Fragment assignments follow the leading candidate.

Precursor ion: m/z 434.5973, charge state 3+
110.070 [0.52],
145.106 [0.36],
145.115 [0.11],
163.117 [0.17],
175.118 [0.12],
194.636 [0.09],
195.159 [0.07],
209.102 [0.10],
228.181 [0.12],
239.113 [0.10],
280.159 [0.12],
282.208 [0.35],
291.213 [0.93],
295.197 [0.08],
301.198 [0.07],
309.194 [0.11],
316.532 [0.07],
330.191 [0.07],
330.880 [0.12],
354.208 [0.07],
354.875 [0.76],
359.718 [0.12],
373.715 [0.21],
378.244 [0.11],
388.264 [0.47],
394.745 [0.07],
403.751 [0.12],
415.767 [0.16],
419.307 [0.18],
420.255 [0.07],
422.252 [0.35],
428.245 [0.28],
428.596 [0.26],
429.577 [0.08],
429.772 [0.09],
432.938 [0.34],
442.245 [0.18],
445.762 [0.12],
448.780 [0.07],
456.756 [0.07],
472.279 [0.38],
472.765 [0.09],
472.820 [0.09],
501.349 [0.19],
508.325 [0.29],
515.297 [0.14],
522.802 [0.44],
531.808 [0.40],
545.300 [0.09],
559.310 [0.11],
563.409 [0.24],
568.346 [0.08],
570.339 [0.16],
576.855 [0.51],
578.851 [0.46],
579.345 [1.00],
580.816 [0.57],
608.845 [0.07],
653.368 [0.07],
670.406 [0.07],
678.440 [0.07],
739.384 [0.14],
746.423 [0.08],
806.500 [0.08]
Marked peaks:
imm. H	110.070
y2++	282.208
y1	291.213
y4-H2O++	394.745
y4++	403.751
p-H2O+++	428.596
y5++	472.279
y6++	522.802
y2	563.409
y3	678.440
b5	739.384
y4	806.500
Putative IDs:
1. [iTRAQ4plex]-LTHQDK[iTRAQ4plex]K[iTRAQ4plex] (fairly high, 90%)
Modified residues: an iTRAQ 4-plex tag on the N-terminus, an iTRAQ 4-plex tag on K6 and an iTRAQ 4-plex tag on K7
Molecular formula: C49[13C]9H100N15[15N]3O15
Precursor mass error: -9.8 ppm
Explained intensity: 26%
Bonds covered: 6 of 6
Organism: Homo sapiens
Residues the ladder does not order: none

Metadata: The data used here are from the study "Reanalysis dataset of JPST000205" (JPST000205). Organism(s): Homo sapiens. Experimental condition: strain: HCT116; material: cells; health: colorectal cancer; itraq mix: metastatic clone (116, 117) vs non-metastatic parent clone (114, 115). Digestion: trypsin. Source instrument: LTQ Orbitrap Velos.